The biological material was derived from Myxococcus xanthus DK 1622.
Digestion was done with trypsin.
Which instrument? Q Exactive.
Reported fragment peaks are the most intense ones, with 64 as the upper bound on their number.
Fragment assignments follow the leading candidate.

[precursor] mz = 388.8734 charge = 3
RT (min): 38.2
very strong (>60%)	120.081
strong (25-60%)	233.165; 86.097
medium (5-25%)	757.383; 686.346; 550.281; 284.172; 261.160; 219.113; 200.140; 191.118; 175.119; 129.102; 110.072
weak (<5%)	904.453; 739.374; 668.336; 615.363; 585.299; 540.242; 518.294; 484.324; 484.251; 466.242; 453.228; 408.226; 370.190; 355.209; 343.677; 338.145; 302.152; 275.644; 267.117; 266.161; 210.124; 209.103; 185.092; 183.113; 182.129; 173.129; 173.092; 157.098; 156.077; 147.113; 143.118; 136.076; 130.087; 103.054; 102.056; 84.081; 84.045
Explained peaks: {"Imm-E-H2O": 84.045, "Imm-K-NH3": 84.081, "Imm-L/I": 86.097, "Imm-E": 102.056, "Imm-H": 110.072, "Imm-F": 120.081, "y1-H2O": 129.102, "y1-NH3": 130.087, "y1": 147.113, "AT internal": 173.092, "FA-CO internal": 191.118, "AH internal": 209.103, "FA internal": 219.113, "a2": 233.165, "b2": 261.160, "y2-H2O": 266.161, "y2": 284.172, "EAH internal": 338.145, "y6^2+": 343.677, "y3": 355.209, "y7-H2O^2+": 370.190, "b3": 408.226, "y4-H2O": 466.242, "y4": 484.251, "y5": 585.299, "y6-H2O": 668.336, "y6": 686.346, "y7-H2O": 739.374, "y7": 757.383, "y8": 904.453}
Putative peptide: FIFATTEAHK
Confidence: 99%
Could also be: none
Explained intensity: 82%
Backbone bonds with an ion: 8 of 9
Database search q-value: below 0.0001
Source protein: DNA polymerase III subunit gamma/tau (dnaX, Q1DAZ7)
Taxon: Myxococcus xanthus
Measured neutral mass: 1163.598 Da
Order taken from the database: F1-I2